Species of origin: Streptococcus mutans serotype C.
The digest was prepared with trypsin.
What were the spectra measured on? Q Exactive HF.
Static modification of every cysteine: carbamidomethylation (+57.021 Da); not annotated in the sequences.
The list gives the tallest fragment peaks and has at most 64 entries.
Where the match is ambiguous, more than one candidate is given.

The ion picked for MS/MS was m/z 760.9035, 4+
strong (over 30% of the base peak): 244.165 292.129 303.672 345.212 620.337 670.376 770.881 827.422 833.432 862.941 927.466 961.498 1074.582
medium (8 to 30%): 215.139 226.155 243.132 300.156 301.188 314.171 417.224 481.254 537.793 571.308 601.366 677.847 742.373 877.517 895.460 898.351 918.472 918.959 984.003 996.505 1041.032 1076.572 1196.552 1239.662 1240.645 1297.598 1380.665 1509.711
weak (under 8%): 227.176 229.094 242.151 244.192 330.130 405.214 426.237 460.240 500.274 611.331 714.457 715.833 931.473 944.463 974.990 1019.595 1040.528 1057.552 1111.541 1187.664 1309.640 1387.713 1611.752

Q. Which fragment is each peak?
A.
mz,ion
244.165,y2
345.212,y3
460.240,y4
1239.662,y11
620.337,y11 2+
677.847,y12 2+
742.373,y13 2+
770.881,y14 2+
827.422,y15 2+
862.941,y16 2+
927.466,y17 2+
984.003,y18 2+
500.274,b4
571.308,b5
670.376,b6
833.432,b7
417.224,b7 2+
961.498,b8
481.254,b8 2+
1074.582,b9
537.793,b9 2+
1187.664,b10
226.155,y2-H2O
611.331,y11-H2O 2+
918.959,y17-NH3 2+
974.990,y18-H2O 2+
944.463,b8-NH3
1057.552,b9-NH3
215.139,int. IE-CO
227.176,int. LL
242.151,int. QL
243.132,int. IE
292.129,int. YQ
300.156,int. EAV
314.171,int. LEA
330.130,int. EEA
405.214,int. YQL

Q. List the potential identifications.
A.
1) KIEEAVYQLLEALGEDPNREGLLDTPK (almost certain)